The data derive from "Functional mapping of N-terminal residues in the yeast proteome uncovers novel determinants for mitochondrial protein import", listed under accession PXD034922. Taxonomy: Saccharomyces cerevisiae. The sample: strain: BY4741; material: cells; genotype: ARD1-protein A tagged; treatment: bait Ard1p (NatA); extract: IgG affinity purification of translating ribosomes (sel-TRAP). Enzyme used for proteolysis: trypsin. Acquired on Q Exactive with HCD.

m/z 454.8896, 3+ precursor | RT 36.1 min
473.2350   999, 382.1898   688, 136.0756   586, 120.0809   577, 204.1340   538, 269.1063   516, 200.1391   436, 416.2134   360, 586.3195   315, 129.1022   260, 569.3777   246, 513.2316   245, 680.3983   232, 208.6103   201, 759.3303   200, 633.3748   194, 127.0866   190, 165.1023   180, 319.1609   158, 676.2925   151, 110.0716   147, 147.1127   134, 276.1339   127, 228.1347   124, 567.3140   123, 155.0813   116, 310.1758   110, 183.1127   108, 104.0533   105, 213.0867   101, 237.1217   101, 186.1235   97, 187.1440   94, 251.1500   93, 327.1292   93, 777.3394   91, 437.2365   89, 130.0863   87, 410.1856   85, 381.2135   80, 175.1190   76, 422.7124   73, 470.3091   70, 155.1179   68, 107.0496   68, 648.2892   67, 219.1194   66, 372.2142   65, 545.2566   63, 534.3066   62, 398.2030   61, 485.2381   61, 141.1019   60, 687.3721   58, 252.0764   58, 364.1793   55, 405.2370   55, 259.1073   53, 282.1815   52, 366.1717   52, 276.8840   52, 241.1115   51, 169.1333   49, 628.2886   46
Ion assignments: Imm-M (104.0533); Imm-H (110.0716); int GP-CO (127.0866); y(1)-H2O (129.1022); y(1)-NH3 (130.0863); Imm-Y (136.0756); y(1) (147.1127); int GP (155.0813); y(2)-H2O (186.1235); y(2) (204.1340); y(4)++ (208.6103); int PD (213.0867); y(5)++ (237.1217); a(2) (241.1115); int HL (251.1500); b(2) (269.1063); y(3) (319.1609); int GPDG (327.1292); b(3)-H2O (364.1793); b(3) (382.1898); y(4)-H2O (398.2030); y(4) (416.2134); y(5) (473.2350); a(4) (485.2381); b(4) (513.2316); int HLMY (545.2566); y(6) (586.3195); b(5) (676.2925); y(7) (687.3721); b(6)-H2O (759.3303); b(6) (777.3394)
Best hit: MHLMYTLGPDGK (99%)
Elemental formula: C60H95N15O17S2
Theoretical neutral mass: 1361.6472 Da
Precursor mass error: -0.2 ppm
Matched intensity: 64%
Bonds covered: 10 of 11
Species: Saccharomyces cerevisiae
Neutral mass: 1361.647 Da
Order taken from the database: M1-H2